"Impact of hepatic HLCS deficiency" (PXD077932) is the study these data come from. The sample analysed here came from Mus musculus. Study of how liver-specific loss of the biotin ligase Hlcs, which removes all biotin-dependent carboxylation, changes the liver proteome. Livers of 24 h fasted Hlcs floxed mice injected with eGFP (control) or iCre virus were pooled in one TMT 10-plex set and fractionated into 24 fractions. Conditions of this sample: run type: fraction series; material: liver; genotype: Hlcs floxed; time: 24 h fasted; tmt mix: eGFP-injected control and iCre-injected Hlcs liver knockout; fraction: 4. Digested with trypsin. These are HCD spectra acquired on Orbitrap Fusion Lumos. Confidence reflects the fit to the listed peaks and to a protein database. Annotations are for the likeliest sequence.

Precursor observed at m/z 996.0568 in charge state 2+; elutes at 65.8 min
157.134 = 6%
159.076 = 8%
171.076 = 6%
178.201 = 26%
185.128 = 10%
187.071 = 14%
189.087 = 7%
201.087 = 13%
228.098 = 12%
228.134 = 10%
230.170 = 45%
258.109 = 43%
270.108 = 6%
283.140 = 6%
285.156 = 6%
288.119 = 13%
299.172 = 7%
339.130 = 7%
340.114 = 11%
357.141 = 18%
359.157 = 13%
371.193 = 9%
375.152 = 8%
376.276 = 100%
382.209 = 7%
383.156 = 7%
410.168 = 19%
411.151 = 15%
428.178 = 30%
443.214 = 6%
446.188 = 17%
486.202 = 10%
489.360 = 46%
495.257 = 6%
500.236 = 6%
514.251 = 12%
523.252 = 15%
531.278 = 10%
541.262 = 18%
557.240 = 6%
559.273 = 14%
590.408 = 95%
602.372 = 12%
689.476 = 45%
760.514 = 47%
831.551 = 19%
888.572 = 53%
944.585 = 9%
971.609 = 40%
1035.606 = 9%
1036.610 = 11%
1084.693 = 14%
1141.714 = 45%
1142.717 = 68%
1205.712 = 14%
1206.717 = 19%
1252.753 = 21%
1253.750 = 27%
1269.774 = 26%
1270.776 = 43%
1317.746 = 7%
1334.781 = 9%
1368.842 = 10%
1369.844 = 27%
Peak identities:
y1	376.276
y3	590.408
y7	888.572
y5	760.514
y2	489.360
y4	689.476
whole tag	230.170
y10-CH4SO	1141.714
int GEA	258.109
y8-CH4SO	971.609
b5-H2O	428.178
y11-CH4SO	1269.774
y6	831.551
y10 iso1	1206.717
b6-H2O	541.262
b4-H2O	357.141
b5	446.188
int GE	187.071
b6	559.273
y9-CH4SO	1084.693
y10	1205.712
int TGEA	359.157
int EA	201.087
int TGE	288.119
b3-H2O	228.098
y8 iso1	1036.610
a6	531.278
int AL	185.128
y12-CH4SO	1368.842
int VQ	228.134
int GEAL	371.193
y8	1035.606
b4	375.152
int TG	159.076
int QGL	299.172
b2	189.087
int TGE-H2O	270.108
int VQG	285.156
b2-H2O	171.076
int AL-CO	157.134
Suggested sequence: STGEALVQGLM[Oxidation]GAAVTLK[TMT6plex] [confident]
Chemical formula: C83[13C]4H152N21[15N]O28S; Theoretical neutral mass: 1990.0972 Da; Share of listed intensity explained: 71%; Bonds covered: 13 of 17; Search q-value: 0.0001; Source protein: Ubiquinone biosynthesis protein COQ9, mitochondrial (Coq9, Q8K1Z0); Protein positions: 287-304; Taxon: Mus musculus